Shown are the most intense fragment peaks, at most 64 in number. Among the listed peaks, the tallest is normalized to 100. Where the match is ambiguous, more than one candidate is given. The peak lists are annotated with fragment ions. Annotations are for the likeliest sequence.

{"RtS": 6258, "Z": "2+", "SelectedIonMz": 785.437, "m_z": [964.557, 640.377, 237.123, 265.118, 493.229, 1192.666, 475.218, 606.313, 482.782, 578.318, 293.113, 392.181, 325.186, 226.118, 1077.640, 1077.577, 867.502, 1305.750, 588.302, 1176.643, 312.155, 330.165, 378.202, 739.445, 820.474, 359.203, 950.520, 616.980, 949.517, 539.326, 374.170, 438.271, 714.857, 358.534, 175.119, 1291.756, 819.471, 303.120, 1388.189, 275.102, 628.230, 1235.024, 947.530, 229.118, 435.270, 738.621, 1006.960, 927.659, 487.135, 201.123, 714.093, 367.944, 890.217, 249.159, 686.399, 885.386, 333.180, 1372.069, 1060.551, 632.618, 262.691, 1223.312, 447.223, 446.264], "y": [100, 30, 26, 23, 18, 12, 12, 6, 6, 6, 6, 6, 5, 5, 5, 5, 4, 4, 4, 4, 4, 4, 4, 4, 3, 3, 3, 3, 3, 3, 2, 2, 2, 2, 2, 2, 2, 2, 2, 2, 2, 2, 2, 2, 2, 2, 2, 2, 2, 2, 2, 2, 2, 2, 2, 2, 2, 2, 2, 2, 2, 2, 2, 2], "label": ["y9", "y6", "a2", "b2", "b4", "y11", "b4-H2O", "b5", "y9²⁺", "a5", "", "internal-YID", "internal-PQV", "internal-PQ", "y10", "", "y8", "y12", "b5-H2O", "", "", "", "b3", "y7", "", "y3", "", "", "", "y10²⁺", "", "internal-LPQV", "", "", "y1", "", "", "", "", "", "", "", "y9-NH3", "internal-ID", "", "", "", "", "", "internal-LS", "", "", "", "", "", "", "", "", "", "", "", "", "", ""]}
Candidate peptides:
1) TYIDLPQVPALSPR, almost certain, 99%
Mods: none; Theoretical neutral mass: 1568.8562 Da; Intensity explained: 76%; Bond coverage: 9 of 13; Order taken from the database: T1-Y2, P9-L11, S12-P13

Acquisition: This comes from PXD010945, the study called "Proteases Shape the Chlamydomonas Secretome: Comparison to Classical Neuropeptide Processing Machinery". Organism of origin: Chlamydomonas reinhardtii. The sample: material: soluble secretome of mating gametes; extract: SDS-PAGE gel slice, tryptic digest. The peptides result from digestion with trypsin. MS used: Orbitrap Fusion.